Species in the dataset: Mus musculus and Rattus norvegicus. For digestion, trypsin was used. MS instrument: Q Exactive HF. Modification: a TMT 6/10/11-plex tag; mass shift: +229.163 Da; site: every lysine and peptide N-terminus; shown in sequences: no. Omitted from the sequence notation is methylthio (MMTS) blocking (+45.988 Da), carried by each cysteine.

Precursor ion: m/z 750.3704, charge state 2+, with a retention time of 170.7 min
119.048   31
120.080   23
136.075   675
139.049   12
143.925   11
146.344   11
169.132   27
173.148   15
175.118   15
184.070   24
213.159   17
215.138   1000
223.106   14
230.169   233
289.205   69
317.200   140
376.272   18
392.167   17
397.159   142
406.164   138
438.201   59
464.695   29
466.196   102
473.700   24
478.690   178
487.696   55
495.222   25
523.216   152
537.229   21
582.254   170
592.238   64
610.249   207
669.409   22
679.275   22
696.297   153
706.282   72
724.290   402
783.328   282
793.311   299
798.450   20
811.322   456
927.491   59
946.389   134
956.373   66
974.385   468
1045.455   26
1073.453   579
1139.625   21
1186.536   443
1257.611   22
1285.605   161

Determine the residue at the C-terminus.
Valine (V).

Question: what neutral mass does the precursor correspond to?
Using (m/z − 1.00728) × 2, the mass is 1498.726 Da.

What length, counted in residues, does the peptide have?
Residues: 12.

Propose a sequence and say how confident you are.
SCGSNSYVLVPV
Confidence: confident

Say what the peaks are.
{"imm(Y)": 136.075, "internal VL": 213.159, "y(2)": 215.138, "whole tag": 230.169, "a(1)": 289.205, "b(1)": 317.200, "a(2)": 438.201, "b(2)": 466.196, "a(3)": 495.222, "b(3)": 523.216, "a(4)": 582.254, "b(4)-H2O": 592.238, "b(4)": 610.249, "a(5)": 696.297, "b(5)-H2O": 706.282, "b(5)": 724.290, "a(6)": 783.328, "b(6)-H2O": 793.311, "b(6)": 811.322, "a(7)": 946.389, "b(7)-H2O": 956.373, "b(7)": 974.385, "a(8)": 1045.455, "b(8)": 1073.453, "b(9)": 1186.536, "a(10)": 1257.611, "b(10)": 1285.605}

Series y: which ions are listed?
y2.

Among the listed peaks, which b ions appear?
b1, b2, b3, b4, b5, b6, b7, b8, b9 and b10.

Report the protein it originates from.
Fractalkine (Cx3cl1, O35188, Mus musculus), residues 384 to 395; number of other genes with the same peptide: 1.

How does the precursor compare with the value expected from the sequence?
The error is -6.7 ppm relative to the theoretical m/z of 750.3754.